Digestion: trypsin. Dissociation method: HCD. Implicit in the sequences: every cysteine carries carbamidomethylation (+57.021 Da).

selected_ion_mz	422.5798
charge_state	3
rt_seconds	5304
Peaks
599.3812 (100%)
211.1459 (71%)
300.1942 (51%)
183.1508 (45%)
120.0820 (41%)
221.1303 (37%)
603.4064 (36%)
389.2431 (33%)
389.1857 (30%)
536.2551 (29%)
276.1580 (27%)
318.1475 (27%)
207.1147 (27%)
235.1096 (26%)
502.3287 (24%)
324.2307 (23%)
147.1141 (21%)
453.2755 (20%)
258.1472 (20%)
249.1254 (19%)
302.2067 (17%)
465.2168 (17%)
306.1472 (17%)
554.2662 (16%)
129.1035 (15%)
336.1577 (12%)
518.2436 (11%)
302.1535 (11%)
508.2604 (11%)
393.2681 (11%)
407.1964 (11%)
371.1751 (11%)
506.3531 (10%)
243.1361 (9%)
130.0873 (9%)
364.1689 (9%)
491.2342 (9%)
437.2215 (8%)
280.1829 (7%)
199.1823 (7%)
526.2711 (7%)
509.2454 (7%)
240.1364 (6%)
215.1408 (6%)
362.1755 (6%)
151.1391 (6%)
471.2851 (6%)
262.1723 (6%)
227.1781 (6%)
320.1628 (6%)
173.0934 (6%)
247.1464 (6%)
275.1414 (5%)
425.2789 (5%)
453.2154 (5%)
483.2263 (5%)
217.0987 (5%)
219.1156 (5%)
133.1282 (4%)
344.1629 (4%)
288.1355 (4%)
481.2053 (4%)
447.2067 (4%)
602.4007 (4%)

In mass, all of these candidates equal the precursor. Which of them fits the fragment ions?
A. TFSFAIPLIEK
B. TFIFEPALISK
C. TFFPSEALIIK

TFSFAIPLIEK, candidate A. In terms of matched b and y ions, the counts are 10 for A, 2 for B and 2 for C.

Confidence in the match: 0.99
Peak assignments:
599.38	y5
211.15	internal IP
300.19	y5^2
183.15	internal IP-CO
120.08	imm F
221.13	a2
389.24	y3
536.26	b5-H2O
276.16	y2
318.15	b3-H2O
207.11	internal FS-CO
235.11	internal FS
502.33	y4
324.23	internal IPL
147.11	y1
453.28	internal PLIE
258.15	y2-H2O
249.13	b2
465.22	b4-H2O
306.15	internal SFA
554.27	b5
129.10	y1-H2O
336.16	b3
243.14	internal IE
130.09	y1-NH3
199.18	internal LI-CO
526.27	a5
215.14	internal IE-CO
227.18	internal LI
453.22	internal FSFA
483.23	b4
217.10	internal FS-H2O
219.12	internal FA
288.14	internal SFA-H2O